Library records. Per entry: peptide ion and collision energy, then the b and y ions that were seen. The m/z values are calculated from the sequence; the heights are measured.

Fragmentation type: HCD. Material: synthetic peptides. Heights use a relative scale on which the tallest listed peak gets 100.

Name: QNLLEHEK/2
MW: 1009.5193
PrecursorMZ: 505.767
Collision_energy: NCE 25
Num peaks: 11
147.113 58 y1
243.109 40 b2
276.155 42 y2
356.193 24 b3
384.716 10 y6²⁺
413.214 69 y3
542.257 88 y4
655.341 100 y5
768.425 85 y6
864.421 24 b7
882.468 30 y7

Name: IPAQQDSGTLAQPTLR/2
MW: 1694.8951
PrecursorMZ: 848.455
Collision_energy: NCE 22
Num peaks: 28
175.119 7 y1
211.144 6 b2
282.181 2 b3
288.203 2 y2
389.251 1 y3
410.240 10 b4
486.303 49 y4
538.298 13 b5
614.362 16 y5
653.325 14 b6
685.399 15 y6
707.868 7 y13²⁺
740.357 4 b7
743.386 6 y14²⁺
791.913 100 y15²⁺
798.483 9 y7
898.427 4 b9
899.531 5 y8
956.552 12 y9
1011.511 8 b10
1043.584 18 y10
1082.548 10 b11
1158.611 17 y11
1210.606 27 b12
1286.670 17 y12
1414.729 5 y13
1485.766 10 y14
1521.791 4 b15

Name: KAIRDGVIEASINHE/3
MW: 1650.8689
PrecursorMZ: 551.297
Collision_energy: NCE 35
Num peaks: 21
148.060 100 y1
285.119 51 y2
321.190 5 b6²⁺
370.724 20 b7²⁺
399.162 30 y3
427.266 14 b8²⁺
491.788 12 b9²⁺
512.246 10 y4
527.306 7 b10²⁺
570.822 4 b11²⁺
584.352 6 b5
599.278 32 y5
641.373 5 b6
670.315 36 y6
740.441 46 b7
752.915 5 b14²⁺
762.394 27 y14²⁺
799.358 32 y7
853.525 14 b8
912.442 5 y8
982.568 6 b9

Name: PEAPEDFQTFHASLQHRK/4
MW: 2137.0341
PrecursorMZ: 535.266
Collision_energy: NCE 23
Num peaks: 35
147.113 3 y1
227.103 34 b2
298.140 33 b3
303.214 1 y2
375.209 3 y9³⁺
395.193 3 b4
408.891 8 y10³⁺
420.246 4 y7²⁺
440.273 6 y3
451.578 7 y11³⁺
488.775 18 y8²⁺
500.600 36 y12³⁺
524.235 11 b5
538.943 7 y13³⁺
562.310 32 y9²⁺
568.331 3 y4
612.833 87 y10²⁺
614.308 100 y15³⁺
637.987 89 y16³⁺
639.262 65 b6
664.650 2 b17³⁺
676.863 44 y11²⁺
681.001 4 y17³⁺
685.804 1 b12²⁺
729.320 4 b13²⁺
750.397 9 y12²⁺
768.448 2 y6
785.862 1 b14²⁺
786.330 9 b7
807.910 8 y13²⁺
839.485 1 y7
872.432 4 y14²⁺
914.389 3 b8
920.958 3 y15²⁺
1015.437 2 b9

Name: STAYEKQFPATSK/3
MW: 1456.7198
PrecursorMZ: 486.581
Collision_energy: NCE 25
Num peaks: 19
147.113 9 y1
189.087 21 b2
234.145 3 y2
260.124 2 b3
335.193 2 y3
404.695 2 b7²⁺
406.230 4 y4
453.756 4 y8²⁺
478.230 7 b8²⁺
503.282 33 y5
518.277 6 y9²⁺
599.809 29 y10²⁺
635.327 100 y11²⁺
650.351 10 y6
680.325 4 b6
685.851 10 y12²⁺
778.409 3 y7
808.384 6 b7
955.452 2 b8

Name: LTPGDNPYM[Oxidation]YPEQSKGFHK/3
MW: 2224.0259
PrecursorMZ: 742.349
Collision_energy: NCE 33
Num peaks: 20
147.113 12 y1
215.139 41 b2
284.172 22 y2
488.262 27 y4
529.275 37 y9²⁺
610.807 17 y10²⁺
616.357 10 y5
684.324 6 y11²⁺
703.389 28 y6
765.856 13 y12²⁺
814.382 49 y13²⁺
831.447 17 y7
871.404 7 y14²⁺
957.428 13 y16²⁺
960.490 16 y8
1005.954 35 y17²⁺
1057.542 100 y9
1220.606 32 y10
1367.641 10 y11
1627.757 5 y13

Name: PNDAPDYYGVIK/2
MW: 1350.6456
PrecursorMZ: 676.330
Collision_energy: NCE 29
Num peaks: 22
147.113 16 y1
212.103 39 b2
260.197 15 y2
327.130 71 b3
359.265 3 y3
398.167 52 b4
416.287 16 y4
477.750 11 y8²⁺
495.220 2 b5
513.269 2 y9²⁺
579.350 10 y5
610.247 4 b6
742.413 16 y6
773.310 3 b7
857.440 8 y7
954.493 100 y8
993.395 4 b9
1025.530 20 y9
1092.463 4 b10
1140.557 25 y10
1205.547 1 b11
1254.600 21 y11

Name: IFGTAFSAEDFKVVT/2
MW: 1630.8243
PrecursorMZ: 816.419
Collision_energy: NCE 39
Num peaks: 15
120.066 13 y1
219.134 17 y2
261.160 100 b2
318.181 42 b3
419.229 7 b4
446.297 18 y4
490.266 27 b5
593.366 5 y5
637.334 2 b6
924.446 16 b9
995.504 12 y9
1039.473 2 b10
1213.610 1 y11
1371.679 1 y13
1413.705 1 b13

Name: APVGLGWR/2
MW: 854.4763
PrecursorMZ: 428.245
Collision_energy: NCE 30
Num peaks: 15
169.097 31 b2
175.119 5 y1
266.156 1 y4²⁺
268.166 4 b3
325.187 3 b4
344.200 1 y6²⁺
361.198 1 y2
392.727 45 y7²⁺
418.220 16 y3
438.271 1 b5
495.293 1 b6
531.304 9 y4
588.325 100 y5
687.394 59 y6
784.446 7 y7

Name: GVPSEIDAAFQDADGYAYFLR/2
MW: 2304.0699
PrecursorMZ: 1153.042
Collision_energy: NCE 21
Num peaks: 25
175.119 4 y1
435.271 8 y3
470.225 3 b5
583.309 8 b6
598.335 6 y4
669.372 9 y5
698.336 3 b7
769.373 8 b8
840.410 11 b9
889.457 9 y7
987.478 8 b10
1004.484 4 y8
1074.997 100 y19²⁺
1075.521 68 y9
1115.537 4 b11
1190.548 5 y10
1230.564 2 b12
1318.606 9 y11
1416.628 3 b14
1465.675 16 y12
1536.712 6 y13
1607.749 5 y14
1636.713 4 b16
1722.776 6 y15
1835.860 3 y16